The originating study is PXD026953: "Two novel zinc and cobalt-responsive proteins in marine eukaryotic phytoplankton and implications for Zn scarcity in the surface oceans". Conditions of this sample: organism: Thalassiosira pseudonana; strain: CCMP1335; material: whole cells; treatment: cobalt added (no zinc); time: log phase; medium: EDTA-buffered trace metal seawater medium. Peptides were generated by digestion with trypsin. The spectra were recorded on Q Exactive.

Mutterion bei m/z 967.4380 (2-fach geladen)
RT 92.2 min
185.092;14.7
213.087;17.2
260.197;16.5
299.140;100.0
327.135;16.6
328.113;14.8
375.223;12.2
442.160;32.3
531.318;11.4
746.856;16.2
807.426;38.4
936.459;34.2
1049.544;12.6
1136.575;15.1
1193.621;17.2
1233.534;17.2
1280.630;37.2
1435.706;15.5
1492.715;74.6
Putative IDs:
* YYDPDSGSIEFEGVDLK	0.99
Calculated monoisotopic mass: 1932.8629 Da | Share of listed intensity explained: 94% | Bond coverage: 11 of 16 | Residues the ladder does not order: P4-D5, F11-E12, G13-V14, L16-K17
Peaks accounted for: 299.140 (a2+) | 1492.715 (y14+) | 807.426 (y7+) | 1280.630 (y12+) | 936.459 (y8+) | 442.160 (b3+) | 1193.621 (y11+) | 213.087 (int(DP)) | 327.135 (b2+) | 260.197 (y2+) | 746.856 (y14++) | 1136.575 (y10+) | 328.113 (int(DPD)) | 185.092 (int(DP-CO)) | 1049.544 (y9+) | 375.223 (y3+) | 531.318 (y5+)